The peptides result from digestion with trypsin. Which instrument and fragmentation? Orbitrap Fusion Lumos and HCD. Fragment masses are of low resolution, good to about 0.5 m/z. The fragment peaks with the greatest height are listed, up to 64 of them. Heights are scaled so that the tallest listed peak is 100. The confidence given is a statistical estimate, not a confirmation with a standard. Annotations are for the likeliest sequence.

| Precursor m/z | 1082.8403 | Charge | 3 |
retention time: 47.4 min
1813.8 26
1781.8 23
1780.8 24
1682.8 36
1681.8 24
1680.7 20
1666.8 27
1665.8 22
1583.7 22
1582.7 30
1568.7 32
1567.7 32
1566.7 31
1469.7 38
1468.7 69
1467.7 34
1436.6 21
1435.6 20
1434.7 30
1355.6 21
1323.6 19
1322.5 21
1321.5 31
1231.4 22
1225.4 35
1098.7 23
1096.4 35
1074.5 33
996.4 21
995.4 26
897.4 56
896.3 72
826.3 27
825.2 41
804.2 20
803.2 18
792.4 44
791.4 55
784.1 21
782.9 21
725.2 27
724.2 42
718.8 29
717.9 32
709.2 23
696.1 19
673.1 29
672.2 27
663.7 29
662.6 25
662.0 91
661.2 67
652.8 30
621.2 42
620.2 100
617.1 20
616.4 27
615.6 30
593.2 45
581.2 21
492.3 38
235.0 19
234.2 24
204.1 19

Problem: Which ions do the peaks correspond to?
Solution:
y5: 593.2
y6: 724.2
y7: 825.2
y8: 896.3
y9: 995.4
y10: 1096.4
y13: 1467.7
y14: 1566.7
y15: 1665.8
b6: 620.2
b8: 804.2
b11^2: 581.2
b12: 1321.5
b12^2: 661.2
b13: 1434.7
b13^2: 717.9
b14^2: 791.4
b15: 1680.7
y4 or b5: 492.3
b6+i: 621.2
y7+i: 826.3
b12+i: 1322.5
b13+i: 1435.6
y14+i: 1567.7
y15+i: 1666.8
b15+i: 1681.8

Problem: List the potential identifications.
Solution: HPVTGQPSQDNC[Carbamidomethyl]IFVVNEQTVATMTSEEK (0.99)

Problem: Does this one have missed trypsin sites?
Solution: It has none.

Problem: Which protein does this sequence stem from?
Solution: Pleckstrin homology domain-containing family A member 5 (PLEKHA5, Q9HAU0, Homo sapiens), residues 86 to 114.